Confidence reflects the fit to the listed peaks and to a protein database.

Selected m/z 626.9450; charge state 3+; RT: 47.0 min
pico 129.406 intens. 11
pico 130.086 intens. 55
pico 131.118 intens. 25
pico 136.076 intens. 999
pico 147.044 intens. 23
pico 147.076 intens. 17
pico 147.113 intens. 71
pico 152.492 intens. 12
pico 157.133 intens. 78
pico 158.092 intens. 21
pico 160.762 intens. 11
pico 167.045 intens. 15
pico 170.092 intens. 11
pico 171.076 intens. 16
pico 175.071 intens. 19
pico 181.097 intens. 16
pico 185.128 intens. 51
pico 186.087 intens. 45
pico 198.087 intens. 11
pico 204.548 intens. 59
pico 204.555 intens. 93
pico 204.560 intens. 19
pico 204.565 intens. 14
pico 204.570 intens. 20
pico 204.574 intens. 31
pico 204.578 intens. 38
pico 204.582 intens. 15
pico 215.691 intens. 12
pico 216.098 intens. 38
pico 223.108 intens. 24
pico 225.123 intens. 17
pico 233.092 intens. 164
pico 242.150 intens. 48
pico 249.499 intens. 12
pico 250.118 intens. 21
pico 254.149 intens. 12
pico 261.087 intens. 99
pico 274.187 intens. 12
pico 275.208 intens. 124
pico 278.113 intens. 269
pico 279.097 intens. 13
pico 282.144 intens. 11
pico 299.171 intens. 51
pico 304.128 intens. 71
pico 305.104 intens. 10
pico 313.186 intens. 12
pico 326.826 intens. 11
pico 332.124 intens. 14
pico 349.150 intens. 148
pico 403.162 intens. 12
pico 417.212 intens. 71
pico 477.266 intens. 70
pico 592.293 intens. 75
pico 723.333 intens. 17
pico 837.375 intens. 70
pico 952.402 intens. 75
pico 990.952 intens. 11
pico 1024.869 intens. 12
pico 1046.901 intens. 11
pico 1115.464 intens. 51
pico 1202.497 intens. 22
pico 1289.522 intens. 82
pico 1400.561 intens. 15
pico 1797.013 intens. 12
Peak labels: 147.113 is y1 +K | 275.208 is y2 +K | 477.266 is y4 +SD | 592.293 is y5 +D | 723.333 is y6 +M | 837.375 is y7 +N | 952.402 is y8 +D | 1115.464 is y9 +Y | 1202.497 is y10 +S | 1289.522 is y11 +S | 278.113 is b2 +YN | 349.150 is b3 +A | 130.086 is y1-NH3 | 1400.561 is y12-NH3 | 261.087 is b2-NH3 | 332.124 is b3-NH3 | 250.118 is a2 | 147.076 is internal SS-CO | 157.133 is internal AL-CO | 158.092 is internal NA-CO | 175.071 is internal SS | 185.128 is internal AL | 186.087 is internal NA | 198.087 is internal QS-H2O | 216.098 is internal QS | 242.150 is internal LQ | 279.097 is internal YD | 299.171 is internal NAL | 313.186 is internal ALQ | 136.076 is imm. Y
Interpretation: YNALQSSYDNMDSDKK (confidence 0.99)
Calculated monoisotopic mass: 1877.8102 Da; Precursor error: +1.6 ppm; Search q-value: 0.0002; Order not fixed by the main ion series: Y1-N2, L4-Q5, S13-D14

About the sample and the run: The proteins underwent trypsin digestion. MS instrument: Q Exactive.